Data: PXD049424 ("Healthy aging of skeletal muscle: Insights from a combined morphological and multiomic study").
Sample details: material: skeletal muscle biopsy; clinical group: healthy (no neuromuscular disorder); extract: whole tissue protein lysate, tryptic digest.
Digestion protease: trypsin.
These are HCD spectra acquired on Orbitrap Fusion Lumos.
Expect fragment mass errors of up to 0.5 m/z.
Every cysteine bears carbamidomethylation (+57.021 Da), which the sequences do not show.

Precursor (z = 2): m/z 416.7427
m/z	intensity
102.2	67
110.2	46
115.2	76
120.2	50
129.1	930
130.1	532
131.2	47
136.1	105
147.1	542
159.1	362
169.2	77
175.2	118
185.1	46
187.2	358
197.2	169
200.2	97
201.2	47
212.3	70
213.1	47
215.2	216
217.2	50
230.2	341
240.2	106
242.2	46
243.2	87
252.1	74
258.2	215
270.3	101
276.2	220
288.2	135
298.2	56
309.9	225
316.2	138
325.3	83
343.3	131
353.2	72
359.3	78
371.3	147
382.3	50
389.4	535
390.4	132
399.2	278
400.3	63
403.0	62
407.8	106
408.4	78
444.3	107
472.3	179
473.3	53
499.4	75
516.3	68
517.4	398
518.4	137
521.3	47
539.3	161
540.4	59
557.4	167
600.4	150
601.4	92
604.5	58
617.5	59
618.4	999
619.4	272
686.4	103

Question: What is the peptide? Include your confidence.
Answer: (fo)-SVTKLEK
Estimated probability: 0.85
Alternatives: S(fo)VTKLEK (prob. 0.05)
Same sequence; the site is what is uncertain.

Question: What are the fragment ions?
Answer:
129.1  y(1)-H2O
147.1  y(1)
187.2  a(2)
197.2  b(2)-H2O
215.2  b(2)
258.2  y(2)-H2O
276.2  y(2)
288.2  a(3)
298.2  b(3)-H2O
309.9  y(5) 2+
316.2  b(3)
359.3  y(6) 2+
371.3  y(3)-H2O
389.4  y(3)
390.4  y(3) isotope
407.8  parent-H2O 2+
444.3  b(4)
499.4  y(4)-H2O
517.4  y(4)
518.4  y(4) isotope
539.3  b(5)-H2O
557.4  b(5)
600.4  y(5)-H2O
618.4  y(5)
619.4  y(5) isotope
686.4  b(6)

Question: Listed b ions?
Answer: b2, b3, b4, b5 and b6.